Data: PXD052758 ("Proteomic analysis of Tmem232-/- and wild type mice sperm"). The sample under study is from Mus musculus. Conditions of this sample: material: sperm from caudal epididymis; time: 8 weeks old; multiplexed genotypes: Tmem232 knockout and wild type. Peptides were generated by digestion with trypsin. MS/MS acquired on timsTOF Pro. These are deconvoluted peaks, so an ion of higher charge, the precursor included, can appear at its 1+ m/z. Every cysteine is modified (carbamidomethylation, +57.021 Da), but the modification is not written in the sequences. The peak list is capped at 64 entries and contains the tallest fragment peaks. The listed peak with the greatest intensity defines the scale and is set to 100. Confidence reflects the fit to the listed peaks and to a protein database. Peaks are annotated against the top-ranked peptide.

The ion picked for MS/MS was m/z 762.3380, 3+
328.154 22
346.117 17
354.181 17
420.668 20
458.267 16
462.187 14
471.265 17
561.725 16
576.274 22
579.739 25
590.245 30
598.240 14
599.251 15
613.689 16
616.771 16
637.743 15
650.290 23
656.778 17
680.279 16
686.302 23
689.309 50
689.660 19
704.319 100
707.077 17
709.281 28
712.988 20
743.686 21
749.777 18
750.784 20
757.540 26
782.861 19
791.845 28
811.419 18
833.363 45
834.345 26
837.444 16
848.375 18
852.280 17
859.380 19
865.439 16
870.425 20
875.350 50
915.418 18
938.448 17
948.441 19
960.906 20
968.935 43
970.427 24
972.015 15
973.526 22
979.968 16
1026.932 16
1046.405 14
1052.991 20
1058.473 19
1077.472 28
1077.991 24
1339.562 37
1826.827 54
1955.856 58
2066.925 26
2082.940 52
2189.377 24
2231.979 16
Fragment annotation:
y6	704.32
y7	833.36
y13^2	791.85
y14^2	848.38
y15	1826.83
y17	2082.94
y18^2	1077.47
b5	590.25
b11	1339.56
y16-18^2	968.94
b6-17	686.30
Match: MAQQMLDLEEQLEEEEAAR and a sodium ion in place of a proton (+21.982 Da), position not fixed by the fragments (possible, 40%)
Observed mass: 2283.992 Da